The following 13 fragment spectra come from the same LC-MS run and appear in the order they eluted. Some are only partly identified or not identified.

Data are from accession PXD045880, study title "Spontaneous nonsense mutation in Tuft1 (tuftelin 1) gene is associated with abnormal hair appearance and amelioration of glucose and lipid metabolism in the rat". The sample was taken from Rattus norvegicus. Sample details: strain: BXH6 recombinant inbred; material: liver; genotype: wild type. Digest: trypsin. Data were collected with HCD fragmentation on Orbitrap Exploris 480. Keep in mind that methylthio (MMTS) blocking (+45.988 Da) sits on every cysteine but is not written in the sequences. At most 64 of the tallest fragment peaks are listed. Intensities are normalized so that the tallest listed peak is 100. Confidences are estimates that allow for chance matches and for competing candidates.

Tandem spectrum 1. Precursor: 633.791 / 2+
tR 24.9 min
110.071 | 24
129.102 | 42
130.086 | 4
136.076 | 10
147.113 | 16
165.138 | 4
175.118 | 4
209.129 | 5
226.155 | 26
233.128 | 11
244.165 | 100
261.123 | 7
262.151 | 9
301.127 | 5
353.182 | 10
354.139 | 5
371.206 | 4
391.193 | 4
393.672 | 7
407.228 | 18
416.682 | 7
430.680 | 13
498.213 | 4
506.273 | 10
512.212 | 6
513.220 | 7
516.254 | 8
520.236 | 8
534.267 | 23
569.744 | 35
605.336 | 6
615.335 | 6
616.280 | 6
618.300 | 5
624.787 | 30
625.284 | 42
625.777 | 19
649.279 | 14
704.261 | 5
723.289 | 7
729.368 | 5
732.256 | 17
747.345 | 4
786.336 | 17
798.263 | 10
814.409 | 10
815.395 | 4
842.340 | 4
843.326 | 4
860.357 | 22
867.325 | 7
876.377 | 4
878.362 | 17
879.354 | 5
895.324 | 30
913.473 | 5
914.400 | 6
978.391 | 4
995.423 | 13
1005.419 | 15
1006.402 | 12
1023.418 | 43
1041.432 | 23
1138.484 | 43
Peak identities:
110.071 → immonium H
129.102 → y1-H2O
130.086 → y1-NH3
136.076 → immonium Y
147.113 → y1
209.129 → b2-NH3
226.155 → b2
233.128 → internal PY-CO
244.165 → y2
261.123 → internal PY
301.127 → internal HY
371.206 → b3-H2O
407.228 → y3
430.680 → b7^2
512.212 → b8^2
569.744 → y9^2
624.787 → p-H2O^2
625.284 → p-NH3^2
723.289 → b6
729.368 → y6
732.256 → internal PYCNAH
842.340 → b7-H2O
843.326 → b7-NH3
860.357 → b7
878.362 → y7
995.423 → a8
1023.418 → b8
1041.432 → y8
1138.484 → y9
Match: KPYCNAHYPK, probability 99%
Chemical formula: C57H83N15O14S2; Matched intensity: 66%

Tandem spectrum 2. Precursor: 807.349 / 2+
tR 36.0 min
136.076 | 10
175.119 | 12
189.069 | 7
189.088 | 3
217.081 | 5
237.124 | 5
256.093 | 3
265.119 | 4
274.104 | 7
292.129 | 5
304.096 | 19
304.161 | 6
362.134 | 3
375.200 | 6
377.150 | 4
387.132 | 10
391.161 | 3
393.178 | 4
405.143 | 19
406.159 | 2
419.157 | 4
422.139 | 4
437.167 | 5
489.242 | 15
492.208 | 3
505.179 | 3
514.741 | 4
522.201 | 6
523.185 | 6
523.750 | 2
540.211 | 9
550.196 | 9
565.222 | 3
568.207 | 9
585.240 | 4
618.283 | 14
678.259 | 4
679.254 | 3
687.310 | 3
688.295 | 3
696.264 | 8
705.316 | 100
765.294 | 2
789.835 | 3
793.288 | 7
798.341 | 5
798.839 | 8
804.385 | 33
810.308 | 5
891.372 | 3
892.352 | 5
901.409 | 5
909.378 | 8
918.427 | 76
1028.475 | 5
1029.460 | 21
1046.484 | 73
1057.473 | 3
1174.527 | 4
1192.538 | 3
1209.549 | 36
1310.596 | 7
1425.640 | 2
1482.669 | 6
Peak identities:
136.076 → immonium Y
175.119 → y1
189.069 → b2
189.088 → internal DT-CO
217.081 → internal DT
237.124 → internal TY-CO
256.093 → internal GDT-H2O
265.119 → internal TY
274.104 → internal GDT
292.129 → internal YQ
304.096 → b3
304.161 → y2
375.200 → y3
377.150 → a4
387.132 → b4-H2O
393.178 → internal TYQ
405.143 → b4
437.167 → internal GDTY
489.242 → y4
514.741 → y9-H2O^2
523.750 → y9^2
540.211 → a5
550.196 → b5-H2O
568.207 → b5
618.283 → y5
678.259 → b6-H2O
687.310 → y6-H2O
688.295 → y6-NH3
696.264 → b6
705.316 → y6
793.288 → b7-NH3
798.341 → p-H2O^2
798.839 → p-NH3^2
804.385 → y7
810.308 → b7
891.372 → b8-H2O
892.352 → b8-NH3
901.409 → y8-NH3
909.378 → b8
918.427 → y8
1028.475 → y9-H2O
1029.460 → y9-NH3
1046.484 → y9
1209.549 → y10
1310.596 → y11
Match: MGDTYQNVSENAER, probability 99%
Chemical formula: C64H100N20O27S; Matched intensity: 90%

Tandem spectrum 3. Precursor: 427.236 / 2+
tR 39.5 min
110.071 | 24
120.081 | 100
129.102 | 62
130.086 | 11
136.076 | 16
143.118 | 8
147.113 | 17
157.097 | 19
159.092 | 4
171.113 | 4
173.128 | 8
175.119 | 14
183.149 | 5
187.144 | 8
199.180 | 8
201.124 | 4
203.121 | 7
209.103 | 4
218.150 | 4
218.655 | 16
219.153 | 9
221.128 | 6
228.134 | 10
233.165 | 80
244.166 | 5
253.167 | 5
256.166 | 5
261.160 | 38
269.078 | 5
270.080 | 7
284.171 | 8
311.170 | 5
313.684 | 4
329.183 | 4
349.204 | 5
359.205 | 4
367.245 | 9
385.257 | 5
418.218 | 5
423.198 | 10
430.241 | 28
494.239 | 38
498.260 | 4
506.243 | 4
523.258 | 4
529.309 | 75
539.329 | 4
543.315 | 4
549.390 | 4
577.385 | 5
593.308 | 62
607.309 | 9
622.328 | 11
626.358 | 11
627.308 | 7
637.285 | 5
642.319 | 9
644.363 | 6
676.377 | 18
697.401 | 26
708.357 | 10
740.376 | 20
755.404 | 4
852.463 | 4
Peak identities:
120.081 → immonium F
175.119 → y1
233.165 → a2
261.160 → b2
359.205 → y3-CH4SO
423.198 → y3
430.241 → y4-CH4SO
494.239 → y4
529.309 → y5-CH4SO
593.308 → y5
676.377 → y6-CH4SO
740.376 → y6
Match: LFVATM[Oxidation]R, probability 99%
Chemical formula: C38H64N10O10S; Matched intensity: 52%

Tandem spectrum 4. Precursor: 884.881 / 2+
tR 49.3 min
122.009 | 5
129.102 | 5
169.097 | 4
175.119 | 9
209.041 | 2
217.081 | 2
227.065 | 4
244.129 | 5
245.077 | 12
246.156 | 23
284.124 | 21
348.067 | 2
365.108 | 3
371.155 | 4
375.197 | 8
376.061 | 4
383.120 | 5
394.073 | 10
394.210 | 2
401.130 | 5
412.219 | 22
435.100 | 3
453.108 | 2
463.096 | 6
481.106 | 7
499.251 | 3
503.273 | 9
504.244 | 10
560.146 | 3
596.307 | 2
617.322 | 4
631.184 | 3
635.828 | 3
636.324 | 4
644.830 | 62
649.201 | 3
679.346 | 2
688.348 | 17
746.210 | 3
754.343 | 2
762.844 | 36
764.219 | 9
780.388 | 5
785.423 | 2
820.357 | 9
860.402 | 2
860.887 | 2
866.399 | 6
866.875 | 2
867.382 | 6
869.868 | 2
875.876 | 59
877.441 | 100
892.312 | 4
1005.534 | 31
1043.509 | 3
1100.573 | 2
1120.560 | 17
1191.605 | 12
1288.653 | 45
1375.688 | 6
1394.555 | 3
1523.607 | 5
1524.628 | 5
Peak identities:
169.097 → internal PA
175.119 → y1
217.081 → a2
227.065 → b2-H2O
244.129 → internal DK
245.077 → b2
246.156 → y2
284.124 → internal PAD
371.155 → internal SPAD
375.197 → y3
376.061 → b3-H2O
394.073 → b3
412.219 → internal PADK
453.108 → a4
463.096 → b4-H2O
481.106 → b4
503.273 → y8^2
504.244 → y4
560.146 → b5-H2O
596.307 → y10^2
617.322 → y5
631.184 → b6-H2O
635.828 → y11-H2O^2
636.324 → y11-NH3^2
644.830 → y11^2
649.201 → b6
679.346 → y12-H2O^2
688.348 → y12^2
746.210 → b7-H2O
754.343 → y13-NH3^2
762.844 → y13^2
764.219 → b7
780.388 → y6
820.357 → y14^2
860.402 → y7-NH3
875.876 → p-H2O^2
877.441 → y7
892.312 → b8
1005.534 → y8
1120.560 → y9
1191.605 → y10
1288.653 → y11
1375.688 → y12
1394.555 → b12
1523.607 → b13
Match: EDCSPADKPYIEEAR, probability 99%
Chemical formula: C73H113N19O28S2; Matched intensity: 90%

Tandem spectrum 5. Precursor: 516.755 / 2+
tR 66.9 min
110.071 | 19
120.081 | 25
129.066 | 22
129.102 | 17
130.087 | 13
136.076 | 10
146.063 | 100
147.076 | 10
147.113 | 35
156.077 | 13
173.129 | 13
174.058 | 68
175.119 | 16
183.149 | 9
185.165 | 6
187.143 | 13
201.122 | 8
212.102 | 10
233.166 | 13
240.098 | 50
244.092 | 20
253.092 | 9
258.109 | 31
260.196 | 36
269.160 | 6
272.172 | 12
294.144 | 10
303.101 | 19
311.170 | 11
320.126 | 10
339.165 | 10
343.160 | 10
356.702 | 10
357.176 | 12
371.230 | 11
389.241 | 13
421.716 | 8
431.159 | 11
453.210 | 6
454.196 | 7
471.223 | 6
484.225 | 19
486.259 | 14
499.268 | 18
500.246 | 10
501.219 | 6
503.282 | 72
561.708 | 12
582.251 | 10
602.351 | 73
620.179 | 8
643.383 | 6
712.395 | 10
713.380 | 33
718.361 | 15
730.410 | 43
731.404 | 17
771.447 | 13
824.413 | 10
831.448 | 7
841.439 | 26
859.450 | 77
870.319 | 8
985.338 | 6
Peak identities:
129.102 → y1-H2O
130.087 → y1-NH3
146.063 → a1
147.113 → y1
174.058 → b1
240.098 → internal EQ-H2O
244.092 → internal NE
258.109 → internal EQ
260.196 → y2
303.101 → b2
339.165 → internal EQV-H2O
343.160 → internal VNE
356.702 → y6-H2O^2
357.176 → internal EQV
371.230 → y3-H2O
389.241 → y3
421.716 → y7-NH3^2
431.159 → b3
471.223 → internal EQVN
486.259 → y4-NH3
503.282 → y4
602.351 → y5
712.395 → y6-H2O
713.380 → y6-NH3
730.410 → y6
841.439 → y7-H2O
859.450 → y7
Match: [Acetyl]-MEQVNELK, probability 99%
Chemical formula: C43H73N11O16S; Matched intensity: 66%

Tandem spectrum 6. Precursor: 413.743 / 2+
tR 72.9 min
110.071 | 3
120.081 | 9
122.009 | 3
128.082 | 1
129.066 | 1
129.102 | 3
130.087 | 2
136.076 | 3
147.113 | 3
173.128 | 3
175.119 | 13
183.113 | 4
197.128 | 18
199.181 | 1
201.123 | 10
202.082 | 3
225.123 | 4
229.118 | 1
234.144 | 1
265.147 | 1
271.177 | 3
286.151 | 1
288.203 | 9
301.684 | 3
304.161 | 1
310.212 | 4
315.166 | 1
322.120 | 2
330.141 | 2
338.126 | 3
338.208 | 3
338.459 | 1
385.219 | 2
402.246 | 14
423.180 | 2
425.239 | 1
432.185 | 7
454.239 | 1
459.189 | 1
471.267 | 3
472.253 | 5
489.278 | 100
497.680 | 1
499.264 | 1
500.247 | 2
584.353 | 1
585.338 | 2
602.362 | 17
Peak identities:
173.128 → internal IS-CO
175.119 → y1
183.113 → internal IS-H2O
197.128 → a2
201.123 → internal IS
202.082 → internal SN
225.123 → b2
271.177 → y2-NH3
288.203 → y2
301.684 → y5^2
310.212 → a3
315.166 → internal ISN
338.208 → b3
385.219 → y3-NH3
402.246 → y3
425.239 → b4
471.267 → y4-H2O
472.253 → y4-NH3
489.278 → y4
584.353 → y5-H2O
585.338 → y5-NH3
602.362 → y5
Match: [Gln->pyro-Glu]-QLISNIR, probability 75%; [Gln->pyro-Glu]-QLLSNIR, probability 25%
The I/L forms fit the peaks equally well.

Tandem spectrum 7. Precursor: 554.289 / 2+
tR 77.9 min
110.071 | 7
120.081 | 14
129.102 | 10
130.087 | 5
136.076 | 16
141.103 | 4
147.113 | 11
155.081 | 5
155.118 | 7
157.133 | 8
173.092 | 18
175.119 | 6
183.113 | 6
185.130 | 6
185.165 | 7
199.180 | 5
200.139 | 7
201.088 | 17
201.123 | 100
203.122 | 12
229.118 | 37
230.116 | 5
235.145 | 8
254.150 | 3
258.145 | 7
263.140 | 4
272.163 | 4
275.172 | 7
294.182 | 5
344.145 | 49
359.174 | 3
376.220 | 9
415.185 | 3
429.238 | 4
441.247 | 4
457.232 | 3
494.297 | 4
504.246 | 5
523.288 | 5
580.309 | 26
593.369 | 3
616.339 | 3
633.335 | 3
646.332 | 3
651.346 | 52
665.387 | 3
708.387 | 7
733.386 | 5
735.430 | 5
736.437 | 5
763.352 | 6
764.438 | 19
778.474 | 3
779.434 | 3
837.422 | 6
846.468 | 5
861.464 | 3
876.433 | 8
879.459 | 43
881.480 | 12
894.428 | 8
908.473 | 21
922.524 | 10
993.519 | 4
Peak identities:
120.081 → immonium F
129.102 → y1-H2O
130.087 → y1-NH3
147.113 → y1
157.133 → internal IA-CO
185.130 → internal IA
201.123 → a2
229.118 → b2
258.145 → y2-NH3
275.172 → y2
344.145 → b3
376.220 → y3
429.238 → a4
457.232 → b4
523.288 → y4
580.309 → y5
633.335 → y6-H2O
651.346 → y6
764.438 → y7
879.459 → y8
Match: DLDIAGFTQK, probability 99%
Chemical formula: C49H78N12O17; Matched intensity: 59%

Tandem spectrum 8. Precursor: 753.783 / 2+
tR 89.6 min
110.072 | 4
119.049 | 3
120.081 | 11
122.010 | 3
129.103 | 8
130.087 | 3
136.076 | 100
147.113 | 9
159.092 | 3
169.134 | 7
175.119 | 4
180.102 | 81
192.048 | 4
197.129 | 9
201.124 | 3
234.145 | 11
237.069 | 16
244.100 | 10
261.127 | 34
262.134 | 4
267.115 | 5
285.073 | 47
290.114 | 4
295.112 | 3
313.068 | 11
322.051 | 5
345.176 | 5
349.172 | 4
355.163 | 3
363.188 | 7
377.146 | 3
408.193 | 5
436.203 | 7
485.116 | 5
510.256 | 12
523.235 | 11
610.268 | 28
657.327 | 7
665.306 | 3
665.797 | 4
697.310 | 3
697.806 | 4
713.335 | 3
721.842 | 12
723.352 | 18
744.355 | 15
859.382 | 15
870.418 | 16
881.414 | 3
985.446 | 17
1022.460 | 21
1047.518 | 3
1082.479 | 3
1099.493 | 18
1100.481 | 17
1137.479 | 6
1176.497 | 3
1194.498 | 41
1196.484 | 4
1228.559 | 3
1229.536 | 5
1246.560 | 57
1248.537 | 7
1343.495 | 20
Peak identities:
120.081 → immonium F
129.103 → y1-H2O
130.087 → y1-NH3
136.076 → immonium Y
147.113 → y1
234.145 → y2
285.073 → a2
313.068 → b2
322.051 → internal CGD
345.176 → y3-H2O
363.188 → y3
485.116 → b4
510.256 → y4
657.327 → y5
744.355 → y6
859.382 → y7
1022.460 → y8
1137.479 → y9
1176.497 → y10-H2O
1194.498 → y10
1343.495 → y11
Match: YCGDYDSFFESK, probability 99%
Chemical formula: C67H87N13O23S2; Matched intensity: 44%

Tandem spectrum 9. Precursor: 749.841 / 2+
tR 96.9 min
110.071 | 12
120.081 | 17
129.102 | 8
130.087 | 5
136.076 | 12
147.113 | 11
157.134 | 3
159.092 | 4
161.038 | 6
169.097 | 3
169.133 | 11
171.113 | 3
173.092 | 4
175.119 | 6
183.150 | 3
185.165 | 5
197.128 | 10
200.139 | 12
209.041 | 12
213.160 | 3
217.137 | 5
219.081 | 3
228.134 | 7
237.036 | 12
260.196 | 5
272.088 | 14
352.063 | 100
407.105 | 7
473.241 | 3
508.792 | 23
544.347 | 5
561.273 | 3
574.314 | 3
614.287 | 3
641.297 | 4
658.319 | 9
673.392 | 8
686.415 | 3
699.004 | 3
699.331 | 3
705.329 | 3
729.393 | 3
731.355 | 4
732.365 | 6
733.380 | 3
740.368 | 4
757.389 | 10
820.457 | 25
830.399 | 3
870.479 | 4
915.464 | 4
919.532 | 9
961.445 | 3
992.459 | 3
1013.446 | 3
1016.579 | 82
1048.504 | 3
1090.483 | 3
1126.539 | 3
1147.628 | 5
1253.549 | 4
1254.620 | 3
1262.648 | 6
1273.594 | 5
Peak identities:
120.081 → immonium F
129.102 → y1-H2O
130.087 → y1-NH3
147.113 → y1
169.133 → internal PV-CO
171.113 → internal AV
185.165 → internal VI-CO
197.128 → internal PV
209.041 → a2
213.160 → internal VI
237.036 → b2
260.196 → y2
352.063 → b3
473.241 → internal PVFE
508.792 → y9^2
544.347 → y5
574.314 → y10^2
658.319 → internal PVFENA
673.392 → y6
820.457 → y7
919.532 → y8
1016.579 → y9
1147.628 → y10
1262.648 → y11
Match: SCDMPVFENAVIK, probability 99%
Chemical formula: C64H103N15O20S3; Matched intensity: 67%

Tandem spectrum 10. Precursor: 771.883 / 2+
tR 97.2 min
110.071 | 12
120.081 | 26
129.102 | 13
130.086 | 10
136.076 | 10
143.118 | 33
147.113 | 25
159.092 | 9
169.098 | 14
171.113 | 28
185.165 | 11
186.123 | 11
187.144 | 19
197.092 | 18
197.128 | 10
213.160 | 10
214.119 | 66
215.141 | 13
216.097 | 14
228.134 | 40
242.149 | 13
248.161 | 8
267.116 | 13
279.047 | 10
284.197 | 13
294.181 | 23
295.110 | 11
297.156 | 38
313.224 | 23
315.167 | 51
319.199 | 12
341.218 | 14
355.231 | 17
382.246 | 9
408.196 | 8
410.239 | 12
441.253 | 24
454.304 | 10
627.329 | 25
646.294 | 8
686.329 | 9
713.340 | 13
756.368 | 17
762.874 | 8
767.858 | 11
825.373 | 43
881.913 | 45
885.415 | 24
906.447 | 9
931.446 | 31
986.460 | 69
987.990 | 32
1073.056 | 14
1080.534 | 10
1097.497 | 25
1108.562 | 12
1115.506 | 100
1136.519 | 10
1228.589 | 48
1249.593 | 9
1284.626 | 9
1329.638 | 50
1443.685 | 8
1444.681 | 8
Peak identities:
120.081 → immonium F
129.102 → y1-H2O
130.086 → y1-NH3
147.113 → y1
159.092 → immonium W
186.123 → a2
187.144 → internal TL-CO
197.092 → b2-NH3
197.128 → internal TL-H2O
214.119 → b2
215.141 → internal TL
216.097 → internal NT
294.181 → y2
297.156 → b3-H2O
315.167 → b3
410.239 → b4-H2O
441.253 → y3
627.329 → y4
713.340 → y11-H2O^2
756.368 → y5
762.874 → p-H2O^2
885.415 → y6
986.460 → y7
1097.497 → y8-H2O
1115.506 → y8
1228.589 → y9
1329.638 → y10
1443.685 → y11
1444.681 → y11+i
Match: VNTLETEEWFFK, probability 99%
Chemical formula: C73H103N15O22; Matched intensity: 58%

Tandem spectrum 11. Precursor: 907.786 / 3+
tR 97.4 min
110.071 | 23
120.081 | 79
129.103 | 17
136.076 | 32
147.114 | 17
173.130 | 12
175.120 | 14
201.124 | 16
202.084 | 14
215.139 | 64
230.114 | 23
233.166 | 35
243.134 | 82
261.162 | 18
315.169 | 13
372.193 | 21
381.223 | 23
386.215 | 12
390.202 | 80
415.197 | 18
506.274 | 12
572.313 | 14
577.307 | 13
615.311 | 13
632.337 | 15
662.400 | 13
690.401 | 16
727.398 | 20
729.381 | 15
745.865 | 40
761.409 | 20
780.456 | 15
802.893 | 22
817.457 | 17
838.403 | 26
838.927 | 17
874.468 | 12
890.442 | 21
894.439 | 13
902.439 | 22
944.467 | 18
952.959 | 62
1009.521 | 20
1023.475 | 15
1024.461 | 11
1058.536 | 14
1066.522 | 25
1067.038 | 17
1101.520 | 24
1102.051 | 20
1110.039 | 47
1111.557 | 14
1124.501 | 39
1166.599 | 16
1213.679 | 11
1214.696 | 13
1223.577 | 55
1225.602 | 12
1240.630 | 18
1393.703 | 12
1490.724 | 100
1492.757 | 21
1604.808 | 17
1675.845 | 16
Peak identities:
110.071 → immonium H
120.081 → immonium F
129.103 → y1-H2O
147.114 → y1
173.130 → internal IS-CO
201.124 → internal IS
202.084 → internal SN
215.139 → a2
230.114 → internal TQ
233.166 → internal IF-CO
243.134 → b2
261.162 → internal IF
315.169 → internal ISN
372.193 → b3-H2O
381.223 → y3
390.202 → b3
415.197 → internal TQAN
572.313 → b5-H2O
615.311 → y5-NH3
632.337 → y5
745.865 → y13^2
802.893 → y14^2
817.457 → b7
838.403 → y15^2
874.468 → y7
902.439 → y16^2
952.959 → y17^2
1009.521 → y18^2
1066.522 → y19^2
1101.520 → y20-NH3^2
1110.039 → y20^2
1124.501 → y9
1166.599 → y21^2
1223.577 → y10
1490.724 → y13
Match: EIFISNITQANPGIVTCLENHPHK, probability 99%
Chemical formula: C119H189N33O36S2; Matched intensity: 71%

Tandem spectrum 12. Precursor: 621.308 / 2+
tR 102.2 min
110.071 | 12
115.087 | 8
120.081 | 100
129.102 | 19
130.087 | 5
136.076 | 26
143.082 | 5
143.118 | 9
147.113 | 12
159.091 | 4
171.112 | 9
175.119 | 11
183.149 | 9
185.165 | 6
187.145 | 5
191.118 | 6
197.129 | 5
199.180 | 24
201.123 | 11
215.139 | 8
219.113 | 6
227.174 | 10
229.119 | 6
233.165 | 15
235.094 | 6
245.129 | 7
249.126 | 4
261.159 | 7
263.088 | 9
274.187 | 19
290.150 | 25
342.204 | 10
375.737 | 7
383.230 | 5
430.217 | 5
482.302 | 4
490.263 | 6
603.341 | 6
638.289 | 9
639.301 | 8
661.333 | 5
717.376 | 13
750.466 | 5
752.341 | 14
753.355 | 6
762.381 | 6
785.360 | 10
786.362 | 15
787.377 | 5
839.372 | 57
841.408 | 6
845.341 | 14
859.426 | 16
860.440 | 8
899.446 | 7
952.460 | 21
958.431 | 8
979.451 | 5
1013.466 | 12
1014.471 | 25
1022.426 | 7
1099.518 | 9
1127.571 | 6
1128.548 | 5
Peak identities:
115.087 → a2
120.081 → immonium F
143.082 → b2
175.119 → y1
274.187 → y2
290.150 → b3
490.263 → b5
603.341 → y5
752.341 → b7
839.372 → y7
952.460 → y8
1099.518 → y9
Match: AAFLSCLTDVR, probability 99%
Chemical formula: C53H88N14O16S2; Matched intensity: 37%

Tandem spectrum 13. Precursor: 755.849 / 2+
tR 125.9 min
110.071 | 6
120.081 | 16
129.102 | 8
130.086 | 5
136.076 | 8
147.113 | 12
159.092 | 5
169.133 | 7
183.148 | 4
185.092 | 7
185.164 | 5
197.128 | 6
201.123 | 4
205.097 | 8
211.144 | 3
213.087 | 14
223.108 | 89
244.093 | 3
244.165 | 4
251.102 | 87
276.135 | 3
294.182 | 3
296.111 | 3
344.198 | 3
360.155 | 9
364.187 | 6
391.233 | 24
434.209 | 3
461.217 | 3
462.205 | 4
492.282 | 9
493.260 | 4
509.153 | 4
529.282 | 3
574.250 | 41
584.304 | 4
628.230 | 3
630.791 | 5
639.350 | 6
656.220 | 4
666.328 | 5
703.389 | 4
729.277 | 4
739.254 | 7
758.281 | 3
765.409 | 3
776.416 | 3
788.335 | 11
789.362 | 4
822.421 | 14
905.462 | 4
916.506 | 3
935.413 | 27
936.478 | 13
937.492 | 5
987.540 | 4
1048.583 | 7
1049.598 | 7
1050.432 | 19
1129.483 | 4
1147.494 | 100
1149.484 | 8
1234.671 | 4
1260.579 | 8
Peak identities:
120.081 → immonium F
129.102 → y1-H2O
130.086 → y1-NH3
136.076 → immonium Y
147.113 → y1
183.148 → internal LP-CO
185.092 → internal PD-CO
211.144 → internal LP
213.087 → internal PD
223.108 → a2
251.102 → b2
294.182 → y2
360.155 → internal PDF
364.187 → b3
391.233 → y3
492.282 → y4
509.153 → internal PDFC
574.250 → y9^2
630.791 → y10^2
639.350 → y5
656.220 → internal PDFCF
935.413 → y7
1050.432 → y8
1129.483 → y9-H2O
1147.494 → y9
1260.579 → y10
Match: SYLPDFCFTPFK, probability 90%
Chemical formula: C73H99N13O18S2; Matched intensity: 73%